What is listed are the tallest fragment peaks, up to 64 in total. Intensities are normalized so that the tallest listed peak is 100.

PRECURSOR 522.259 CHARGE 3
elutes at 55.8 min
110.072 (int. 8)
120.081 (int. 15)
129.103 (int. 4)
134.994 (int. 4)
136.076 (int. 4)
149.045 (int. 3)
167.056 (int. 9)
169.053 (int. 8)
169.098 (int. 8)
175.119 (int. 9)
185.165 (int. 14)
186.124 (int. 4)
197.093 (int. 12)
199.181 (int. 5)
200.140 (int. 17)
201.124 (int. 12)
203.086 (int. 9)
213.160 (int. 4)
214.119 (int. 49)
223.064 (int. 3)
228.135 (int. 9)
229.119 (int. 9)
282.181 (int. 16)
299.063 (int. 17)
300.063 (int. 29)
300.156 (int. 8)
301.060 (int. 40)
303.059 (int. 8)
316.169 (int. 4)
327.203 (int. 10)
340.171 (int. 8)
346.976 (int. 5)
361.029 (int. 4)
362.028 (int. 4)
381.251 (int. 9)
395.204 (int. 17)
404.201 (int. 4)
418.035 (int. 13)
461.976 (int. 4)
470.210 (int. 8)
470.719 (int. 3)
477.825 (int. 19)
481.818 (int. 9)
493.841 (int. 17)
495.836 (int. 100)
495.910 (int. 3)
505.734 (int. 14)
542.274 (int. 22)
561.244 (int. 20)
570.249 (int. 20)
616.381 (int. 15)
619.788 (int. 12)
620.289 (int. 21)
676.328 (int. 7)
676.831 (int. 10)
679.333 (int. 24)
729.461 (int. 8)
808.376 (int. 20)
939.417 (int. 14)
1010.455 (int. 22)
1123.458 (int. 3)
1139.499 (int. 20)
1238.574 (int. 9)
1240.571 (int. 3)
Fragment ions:
- H immonium, 110.07
- F immonium, 120.08
- Y immonium, 136.08
- y1, 175.12
- internal IV-CO, 185.17
- a2, 186.12
- b2-NH3, 197.09
- internal NI-CO, 200.14
- internal VE-CO, 201.12
- internal AM, 203.09
- internal IV, 213.16
- b2, 214.12
- internal NI, 228.14
- internal VE, 229.12
- internal VEA, 300.16
- b3, 327.20
- y5++, 340.17
- y3, 395.20
- y7++, 470.21
- y8++, 505.73
- y4, 542.27
- y9-H2O++, 561.24
- y9++, 570.25
- y10++, 619.79
- y11++, 676.33
- y11++ M+1, 676.83
- y5, 679.33
- y6, 808.38
- y7, 939.42
- y8, 1010.46
- y9, 1139.50
- y10, 1238.57
Sequence: VNIVEAMEHFGYR
Confidence: confident
PTMs: none | Calculated mass: 1563.7504 Da | Intensity explained: 52% | Backbone bonds with an ion: 10 of 12 | Order taken from the database: V1-N2, G11-Y12

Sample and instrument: This sample is of Homo sapiens origin. The protein sample was treated with trypsin for digestion. The peptide ions were fragmented by HCD.